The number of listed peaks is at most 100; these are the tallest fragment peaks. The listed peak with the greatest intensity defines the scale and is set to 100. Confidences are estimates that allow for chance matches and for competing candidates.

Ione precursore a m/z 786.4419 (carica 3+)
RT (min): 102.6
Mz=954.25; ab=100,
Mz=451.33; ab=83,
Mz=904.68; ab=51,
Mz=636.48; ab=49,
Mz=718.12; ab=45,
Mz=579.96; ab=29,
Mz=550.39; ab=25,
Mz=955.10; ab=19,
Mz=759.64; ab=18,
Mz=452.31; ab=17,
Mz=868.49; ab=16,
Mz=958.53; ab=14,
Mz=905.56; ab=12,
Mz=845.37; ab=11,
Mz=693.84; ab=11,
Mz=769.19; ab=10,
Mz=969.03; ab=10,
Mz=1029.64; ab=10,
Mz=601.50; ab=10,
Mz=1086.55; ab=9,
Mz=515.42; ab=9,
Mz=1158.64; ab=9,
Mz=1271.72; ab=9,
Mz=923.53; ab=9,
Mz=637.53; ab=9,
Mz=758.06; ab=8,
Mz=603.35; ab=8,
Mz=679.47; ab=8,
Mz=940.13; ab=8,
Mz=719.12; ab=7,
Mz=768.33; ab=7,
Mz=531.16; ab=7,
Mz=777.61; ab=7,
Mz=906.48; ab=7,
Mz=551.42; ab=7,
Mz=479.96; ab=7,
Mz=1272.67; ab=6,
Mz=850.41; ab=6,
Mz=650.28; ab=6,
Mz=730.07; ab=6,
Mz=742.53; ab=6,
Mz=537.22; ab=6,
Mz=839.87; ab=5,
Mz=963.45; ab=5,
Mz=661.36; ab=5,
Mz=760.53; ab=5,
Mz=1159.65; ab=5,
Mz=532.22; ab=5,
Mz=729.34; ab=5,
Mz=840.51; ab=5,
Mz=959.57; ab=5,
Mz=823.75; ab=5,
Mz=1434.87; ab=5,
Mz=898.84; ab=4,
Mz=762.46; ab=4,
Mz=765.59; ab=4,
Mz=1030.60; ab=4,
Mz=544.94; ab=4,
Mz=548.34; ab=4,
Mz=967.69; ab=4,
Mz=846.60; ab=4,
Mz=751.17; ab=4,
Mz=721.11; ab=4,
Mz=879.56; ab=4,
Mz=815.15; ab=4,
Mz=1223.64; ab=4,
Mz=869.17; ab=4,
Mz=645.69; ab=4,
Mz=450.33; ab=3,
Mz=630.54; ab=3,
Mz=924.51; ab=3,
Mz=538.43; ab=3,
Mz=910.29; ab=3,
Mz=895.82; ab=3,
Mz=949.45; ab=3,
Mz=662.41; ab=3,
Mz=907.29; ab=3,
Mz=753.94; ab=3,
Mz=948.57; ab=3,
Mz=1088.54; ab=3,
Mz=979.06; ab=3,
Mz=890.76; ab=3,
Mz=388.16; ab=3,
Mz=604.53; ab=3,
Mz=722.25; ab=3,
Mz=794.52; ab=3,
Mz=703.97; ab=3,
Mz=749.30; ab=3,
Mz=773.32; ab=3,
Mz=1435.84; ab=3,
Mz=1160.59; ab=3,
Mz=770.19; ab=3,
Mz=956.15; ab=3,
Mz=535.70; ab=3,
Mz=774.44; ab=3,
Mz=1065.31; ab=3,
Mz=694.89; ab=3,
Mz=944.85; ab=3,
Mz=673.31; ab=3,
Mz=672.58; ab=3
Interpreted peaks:
- 451.33: y_1 +K(+304.21)
- 550.39: y_2 +V
- 679.47: y_3 +E
- 794.52: y_4 +D
- 923.53: y_5 +E
- 1086.55: y_6 +Y
- 845.37: b_5
- 958.53: b_6 +L
- 1029.64: b_7 +A
- 515.42: b_7²⁺
- 1158.64: b_8 +E
- 579.96: b_8²⁺
- 1271.72: b_9 +L
- 636.48: b_9²⁺
- 1434.87: b_10 +Y
- 718.12: b_10²⁺
- 904.68: b_13²⁺ +EDE
- 954.25: b_14²⁺ +V
- 452.31: y_1 M+1
- 551.42: y_2 M+1
- 924.51: y_5 M+1
- 959.57: b_6 M+1
- 1030.60: b_7 M+1
- 1159.65: b_8 M+1
- 1272.67: b_9 M+1
- 1435.84: b_10 M+1
Sequences that fit:
- (+304.21)-DLQLALAELYEDEVK(+304.21), very strong
Calculated monoisotopic mass: 2356.3023 Da
Intensity explained: 57%
Bond coverage: 10 of 14
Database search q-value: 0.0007
From protein: UBX domain-containing protein 2B (UBXN2B, Q14CS0)
Position in protein: 26-40
Taxon: Homo sapiens
Neutral mass: 2356.304 Da
Residues the ladder does not order: D1-A5

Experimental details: The material is from Homo sapiens. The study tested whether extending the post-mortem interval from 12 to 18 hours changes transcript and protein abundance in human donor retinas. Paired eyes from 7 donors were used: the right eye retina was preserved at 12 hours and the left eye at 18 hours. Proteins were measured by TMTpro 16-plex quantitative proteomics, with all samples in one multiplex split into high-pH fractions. Protein cleavage by trypsin. Precursors were fragmented using CID; instrument: Orbitrap Eclipse. Fragment masses are of low resolution, good to about 0.5 m/z.